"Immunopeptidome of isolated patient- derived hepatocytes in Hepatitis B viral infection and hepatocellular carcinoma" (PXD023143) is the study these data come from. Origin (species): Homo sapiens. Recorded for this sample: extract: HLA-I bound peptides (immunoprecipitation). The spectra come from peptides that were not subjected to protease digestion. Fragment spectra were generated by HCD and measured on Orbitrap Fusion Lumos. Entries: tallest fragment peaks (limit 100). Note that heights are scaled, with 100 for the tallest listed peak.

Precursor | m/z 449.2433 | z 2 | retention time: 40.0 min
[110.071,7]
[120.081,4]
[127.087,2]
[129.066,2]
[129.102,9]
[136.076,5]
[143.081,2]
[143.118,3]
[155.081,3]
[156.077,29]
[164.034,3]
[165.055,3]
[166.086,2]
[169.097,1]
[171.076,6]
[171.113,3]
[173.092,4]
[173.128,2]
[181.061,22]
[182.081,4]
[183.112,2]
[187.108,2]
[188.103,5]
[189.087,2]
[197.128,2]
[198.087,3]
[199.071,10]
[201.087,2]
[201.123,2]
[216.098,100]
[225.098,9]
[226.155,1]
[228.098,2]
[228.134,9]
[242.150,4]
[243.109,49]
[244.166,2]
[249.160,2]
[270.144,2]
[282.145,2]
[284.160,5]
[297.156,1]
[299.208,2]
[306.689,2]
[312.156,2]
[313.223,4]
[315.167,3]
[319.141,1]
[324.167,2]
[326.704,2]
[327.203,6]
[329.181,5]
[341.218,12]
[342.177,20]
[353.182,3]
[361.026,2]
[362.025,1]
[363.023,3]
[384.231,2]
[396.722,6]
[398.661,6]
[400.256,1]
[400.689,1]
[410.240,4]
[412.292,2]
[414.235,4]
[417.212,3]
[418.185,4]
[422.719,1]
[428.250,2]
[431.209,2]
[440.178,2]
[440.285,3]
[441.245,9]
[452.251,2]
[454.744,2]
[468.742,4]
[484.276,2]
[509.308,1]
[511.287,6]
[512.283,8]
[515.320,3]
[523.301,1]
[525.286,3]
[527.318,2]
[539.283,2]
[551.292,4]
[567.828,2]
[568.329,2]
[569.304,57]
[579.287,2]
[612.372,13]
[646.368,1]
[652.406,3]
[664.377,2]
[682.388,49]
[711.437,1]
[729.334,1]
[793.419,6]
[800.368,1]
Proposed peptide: SQIGAVVSH (very strong, 99%)
Formula: C38H64N12O13
Error: +0.5 ppm
Explained intensity: 67%
Bond coverage: 7 of 8
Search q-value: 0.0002
Protein: Pyridoxine-5'-phosphate oxidase (PNPO, Q9NVS9)
Protein's organism: Homo sapiens
Ions assigned: 110.071 (immonium H), 129.066 (int. GA), 143.118 (int. IG-CO), 156.077 (y1), 169.097 (int. VS-H2O), 171.113 (int. IG), 187.108 (int. VS), 188.103 (a2), 198.087 (b2-H2O), 199.071 (b2-NH3), 216.098 (b2), 225.098 (y2-H2O), 228.134 (int. GAV), 242.150 (int. QI), 243.109 (y2), 312.156 (b3-NH3), 324.167 (y3-H2O), 327.203 (int. GAVV), 329.181 (b3), 341.218 (int. IGAV), 342.177 (y3), 396.722 (y8-H2O^2+), 441.245 (y4), 512.283 (y5), 539.283 (b6-NH3), 551.292 (y6-H2O), 569.304 (y6), 664.377 (y7-H2O), 682.388 (y7), 793.419 (y8-NH3)